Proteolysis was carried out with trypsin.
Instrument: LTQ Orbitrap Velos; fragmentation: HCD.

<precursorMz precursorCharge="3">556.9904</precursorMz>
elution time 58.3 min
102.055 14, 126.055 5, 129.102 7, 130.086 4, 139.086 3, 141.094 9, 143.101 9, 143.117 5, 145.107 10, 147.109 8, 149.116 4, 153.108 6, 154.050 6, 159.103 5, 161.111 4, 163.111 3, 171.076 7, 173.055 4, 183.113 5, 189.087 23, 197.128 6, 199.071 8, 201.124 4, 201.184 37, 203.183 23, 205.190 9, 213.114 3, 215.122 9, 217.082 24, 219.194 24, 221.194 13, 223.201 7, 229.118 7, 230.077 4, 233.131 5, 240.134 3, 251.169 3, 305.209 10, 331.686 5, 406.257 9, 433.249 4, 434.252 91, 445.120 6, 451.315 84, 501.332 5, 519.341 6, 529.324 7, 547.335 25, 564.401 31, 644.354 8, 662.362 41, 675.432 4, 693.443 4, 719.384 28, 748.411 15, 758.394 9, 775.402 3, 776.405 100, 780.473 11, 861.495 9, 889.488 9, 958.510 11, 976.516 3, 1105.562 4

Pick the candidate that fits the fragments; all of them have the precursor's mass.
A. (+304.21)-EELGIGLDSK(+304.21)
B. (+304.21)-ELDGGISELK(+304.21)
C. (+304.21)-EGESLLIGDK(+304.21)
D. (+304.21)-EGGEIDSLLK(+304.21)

B ((+304.21)-ELDGGISELK(+304.21)).

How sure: 0.99
Matched peaks: 451.315 [y1] | 564.401 [y2] | 693.443 [y3] | 780.473 [y4] | 434.252 [b1] | 547.335 [b2] | 662.362 [b3] | 719.384 [b4] | 776.405 [b5] | 889.488 [b6] | 976.516 [b7] | 1105.562 [b8] | 675.432 [y3-H2O] | 529.324 [b2-H2O] | 644.354 [b3-H2O] | 758.394 [b5-H2O] | 958.510 [b7-H2O] | 406.257 [a1] | 519.341 [a2] | 748.411 [a5] | 861.495 [a6] | 173.055 [internal-DG] | 183.113 [internal-IS-H2O] | 189.087 [internal-SE-CO] | 199.071 [internal-SE-H2O] | 201.124 [internal-IS] | 217.082 [internal-SE] | 229.118 [internal-LD] | 230.077 [internal-DGG] | 102.055 [imm E] | 305.209 [whole tag]